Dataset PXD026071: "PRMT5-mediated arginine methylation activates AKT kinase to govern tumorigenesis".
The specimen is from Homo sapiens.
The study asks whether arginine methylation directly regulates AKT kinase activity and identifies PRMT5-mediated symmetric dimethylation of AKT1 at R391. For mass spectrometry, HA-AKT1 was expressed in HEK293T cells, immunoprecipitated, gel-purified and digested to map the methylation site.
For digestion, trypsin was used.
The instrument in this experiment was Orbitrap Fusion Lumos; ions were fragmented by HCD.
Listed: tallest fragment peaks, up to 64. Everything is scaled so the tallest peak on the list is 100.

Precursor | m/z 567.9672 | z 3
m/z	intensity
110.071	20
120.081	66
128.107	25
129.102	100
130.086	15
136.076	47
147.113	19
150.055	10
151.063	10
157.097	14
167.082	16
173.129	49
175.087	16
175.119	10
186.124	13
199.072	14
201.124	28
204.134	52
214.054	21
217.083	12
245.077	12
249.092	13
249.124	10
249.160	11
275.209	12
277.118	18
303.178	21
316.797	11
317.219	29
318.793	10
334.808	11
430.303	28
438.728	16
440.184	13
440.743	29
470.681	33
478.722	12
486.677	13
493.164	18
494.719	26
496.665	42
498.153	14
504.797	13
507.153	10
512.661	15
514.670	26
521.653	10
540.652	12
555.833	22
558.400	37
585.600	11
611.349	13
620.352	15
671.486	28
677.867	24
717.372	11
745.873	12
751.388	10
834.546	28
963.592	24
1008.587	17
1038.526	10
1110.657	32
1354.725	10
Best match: VTM[+15.9949]NEFEYLKLLGK via the M+1 peak
Posterior probability: 0.90
Next best: -
Calculated monoisotopic mass: 1699.8855 Da
Explained intensity: 49%
Measured neutral mass: 1700.880 Da (M+1 peak)
Annotation:
110.071	20	?
120.081	66	imm(F)
128.107	25	?
129.102	100	y1-H2O+
130.086	15	y1-NH3+
136.076	47	imm(Y)
147.113	19	y1+
150.055	10	?
151.063	10	?
157.097	14	?
167.082	16	?
173.129	49	a2+
175.087	16	?
175.119	10	?
186.124	13	y2-H2O+
199.072	14	?
201.124	28	b2+
204.134	52	y2+
214.054	21	?
217.083	12	?
245.077	12	?
249.092	13	?
249.124	10	?
249.160	11	?
275.209	12	?
277.118	18	?
303.178	21	?
316.797	11	?
317.219	29	y3+
318.793	10	?
334.808	11	?
430.303	28	y4+
438.728	16	?
440.184	13	int FEY
440.743	29	?
470.681	33	?
478.722	12	?
486.677	13	?
493.164	18	?
494.719	26	?
496.665	42	?
498.153	14	?
504.797	13	?
507.153	10	?
512.661	15	?
514.670	26	?
521.653	10	?
540.652	12	?
555.833	22	y9++
558.400	37	y5+
585.600	11	?
611.349	13	y10-H2O++
620.352	15	y10++
671.486	28	y6+
677.867	24	?
717.372	11	?
745.873	12	?
751.388	10	?
834.546	28	y7+
963.592	24	y8+
1008.587	17	?
1038.526	10	?
1110.657	32	y9+
1354.725	10	?